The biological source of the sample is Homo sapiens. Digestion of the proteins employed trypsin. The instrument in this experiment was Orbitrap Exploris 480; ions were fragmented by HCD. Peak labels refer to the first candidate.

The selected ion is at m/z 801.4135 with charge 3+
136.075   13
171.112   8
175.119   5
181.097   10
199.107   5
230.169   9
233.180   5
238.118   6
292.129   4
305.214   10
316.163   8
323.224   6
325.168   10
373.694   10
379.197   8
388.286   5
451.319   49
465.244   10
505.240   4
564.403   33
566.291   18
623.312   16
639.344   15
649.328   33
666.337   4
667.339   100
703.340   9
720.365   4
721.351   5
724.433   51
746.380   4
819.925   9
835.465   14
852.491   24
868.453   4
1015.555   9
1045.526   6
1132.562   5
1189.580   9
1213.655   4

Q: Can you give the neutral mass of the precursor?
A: Result 2401.219 Da; calc: (m/z − 1.00728) × 3.

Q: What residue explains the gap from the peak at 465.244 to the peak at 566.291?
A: The spacing of 101.047 matches threonine (T), whose residue mass is 101.048.

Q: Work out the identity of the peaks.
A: immonium Y 136.075 | internal-TP-CO 171.112 | internal-TP-H2O 181.097 | internal-TP 199.107 | internal-YQ 292.129 | intact tag 305.214 | internal-PPPS 379.197 | y1 451.319 | b1 465.244 | y2 564.403 | b2 566.291 | a3 639.344 | b3-H2O 649.328 | b3 667.339 | y3 724.433 | b4-H2O 746.380 | y12++ 819.925 | y4-NH3 835.465 | y4 852.491 | y13++ 868.453 | y5 1015.555 | b7 1045.526 | b8 1132.562 | b9 1189.580 | y7 1213.655

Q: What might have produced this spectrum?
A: (tmtpro)-C(cam)TTPPPSSGPTYQC(cam)LK(tmtpro), firm, 99%

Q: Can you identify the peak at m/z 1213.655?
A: m/z 1213.655, ion y7, the last 7 residues (PTYQCLK), charge 1+.

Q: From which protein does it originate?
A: Plasminogen (PLG, P00747), residues 262 to 277.

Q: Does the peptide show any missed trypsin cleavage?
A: None were missed.

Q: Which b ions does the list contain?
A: b1, b2, b3, b7, b8 and b9.